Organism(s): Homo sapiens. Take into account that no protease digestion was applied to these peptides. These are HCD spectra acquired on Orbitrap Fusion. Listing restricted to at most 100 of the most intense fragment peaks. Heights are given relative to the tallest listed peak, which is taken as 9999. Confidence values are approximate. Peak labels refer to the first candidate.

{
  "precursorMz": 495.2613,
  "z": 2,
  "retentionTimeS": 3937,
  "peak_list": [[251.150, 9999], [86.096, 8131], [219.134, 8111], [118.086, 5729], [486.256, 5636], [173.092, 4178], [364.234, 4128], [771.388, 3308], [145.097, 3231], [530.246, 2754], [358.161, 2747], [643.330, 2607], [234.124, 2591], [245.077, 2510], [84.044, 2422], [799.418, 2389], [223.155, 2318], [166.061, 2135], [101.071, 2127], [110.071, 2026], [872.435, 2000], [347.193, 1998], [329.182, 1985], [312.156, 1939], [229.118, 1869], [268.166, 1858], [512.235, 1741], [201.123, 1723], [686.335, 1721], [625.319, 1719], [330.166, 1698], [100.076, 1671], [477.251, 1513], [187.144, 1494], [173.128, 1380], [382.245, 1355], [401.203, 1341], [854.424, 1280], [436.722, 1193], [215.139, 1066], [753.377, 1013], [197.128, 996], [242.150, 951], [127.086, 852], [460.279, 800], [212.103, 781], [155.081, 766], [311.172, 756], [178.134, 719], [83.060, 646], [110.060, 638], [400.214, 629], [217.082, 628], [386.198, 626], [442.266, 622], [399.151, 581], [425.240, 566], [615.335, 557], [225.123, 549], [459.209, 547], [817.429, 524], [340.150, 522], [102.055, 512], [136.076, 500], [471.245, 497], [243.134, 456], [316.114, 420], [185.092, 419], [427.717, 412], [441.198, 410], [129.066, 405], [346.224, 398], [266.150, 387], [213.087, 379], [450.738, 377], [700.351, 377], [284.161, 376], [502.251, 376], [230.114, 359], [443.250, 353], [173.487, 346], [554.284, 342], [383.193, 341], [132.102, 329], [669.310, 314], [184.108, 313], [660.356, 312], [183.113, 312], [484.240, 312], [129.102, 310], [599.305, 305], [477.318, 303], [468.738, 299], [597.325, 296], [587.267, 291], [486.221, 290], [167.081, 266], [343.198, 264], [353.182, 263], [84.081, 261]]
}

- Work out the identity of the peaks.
  84.044 E-H2O immonium, 86.096 L/I immonium, 100.076 y1-H2O, 101.071 Q immonium, 102.055 E immonium, 118.086 y1, 145.097 a2, 155.081 b2-H2O, 173.092 b2, 187.144 internal-TL-CO, 197.128 internal-TL-H2O, 201.123 y2-H2O, 212.103 internal-QT-H2O, 215.139 internal-TL, 217.082 internal-DE-CO, 219.134 y2, 225.123 internal-EI-H2O, 229.118 internal-LD, 230.114 internal-QT, 242.150 internal-IQ, 243.134 internal-EI, 245.077 internal-DE, 268.166 b3-H2O, 329.182 y3-H2O, 330.166 y3-NH3, 340.150 internal-LDE-H2O, 343.198 internal-IQT, 347.193 y3, 358.161 internal-LDE, 383.193 b4-H2O, 401.203 b4, 442.266 y4-H2O, 443.250 y4-NH3, 459.209 internal-TLDE, 460.279 y4, 471.245 internal-LDEI, 486.221 internal-DEIQ, 486.256 prec-H2O++, 502.251 a5, 512.235 b5-H2O, 530.246 b5, 615.335 a6, 625.319 b6-H2O, 643.330 b6, 686.335 y6-H2O, 753.377 b7-H2O, 771.388 b7, 799.418 y7-H2O, 817.429 y7, 854.424 b8-H2O, 872.435 b8

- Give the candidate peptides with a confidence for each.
  ATLDEIQTV
P(correct): 99%
Next best: none

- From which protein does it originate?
  Histone deacetylase 5 (HDAC5, Q9UQL6), residues 735 to 743.

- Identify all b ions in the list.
  b2, b4, b5, b6, b7 and b8.